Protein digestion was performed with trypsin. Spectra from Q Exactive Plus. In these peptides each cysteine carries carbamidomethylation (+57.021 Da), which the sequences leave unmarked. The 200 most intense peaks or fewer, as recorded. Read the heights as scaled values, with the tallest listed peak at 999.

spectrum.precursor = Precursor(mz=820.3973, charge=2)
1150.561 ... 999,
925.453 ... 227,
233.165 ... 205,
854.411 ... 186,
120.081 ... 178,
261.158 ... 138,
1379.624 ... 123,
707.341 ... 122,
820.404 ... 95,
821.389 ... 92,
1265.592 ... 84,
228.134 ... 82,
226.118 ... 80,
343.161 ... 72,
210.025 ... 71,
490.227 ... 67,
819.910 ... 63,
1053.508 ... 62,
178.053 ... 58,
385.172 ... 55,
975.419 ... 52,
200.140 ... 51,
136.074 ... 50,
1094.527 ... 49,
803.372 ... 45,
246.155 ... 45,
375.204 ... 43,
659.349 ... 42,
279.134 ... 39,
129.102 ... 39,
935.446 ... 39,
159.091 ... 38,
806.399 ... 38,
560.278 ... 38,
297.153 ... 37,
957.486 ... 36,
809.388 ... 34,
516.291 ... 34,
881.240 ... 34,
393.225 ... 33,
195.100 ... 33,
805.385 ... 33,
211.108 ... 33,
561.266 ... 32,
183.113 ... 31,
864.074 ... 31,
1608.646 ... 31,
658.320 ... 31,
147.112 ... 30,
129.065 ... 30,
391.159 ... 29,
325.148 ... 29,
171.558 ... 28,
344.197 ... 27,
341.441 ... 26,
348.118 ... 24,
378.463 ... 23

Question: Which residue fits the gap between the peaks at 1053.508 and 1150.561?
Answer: With a residue mass of 97.053, proline (P) matches the gap of 97.053.

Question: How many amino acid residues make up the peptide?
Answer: 14 residues in total.

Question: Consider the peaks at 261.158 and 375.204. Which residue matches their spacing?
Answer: The gap equals 114.046 and corresponds to asparagine (N), which has a residue mass of 114.043.

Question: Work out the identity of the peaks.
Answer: 246.155: y2 | 393.225: y3 | 707.341: y6 | 854.411: y7 | 925.453: y8 | 1053.508: y9 | 1150.561: y10 | 1265.592: y11 | 1379.624: y12 | 261.158: b2 | 375.204: b3 | 490.227: b4 | 233.165: a2 | 200.140: LN-CO internal | 226.118: PQ internal | 228.134: LN internal | 297.153: PQA internal | 343.161: LND internal | 391.159: FNE internal | 120.081: immonium F

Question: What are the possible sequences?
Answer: FLNDPQAFNEAFAR [99%]

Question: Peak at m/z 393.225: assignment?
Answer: The ion y3 accounts for m/z 393.225: the last 3 residues (FAR), charge 1+.

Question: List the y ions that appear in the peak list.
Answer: y2, y3, y6, y7, y8, y9, y10, y11 and y12.

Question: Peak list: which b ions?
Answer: b2, b3 and b4.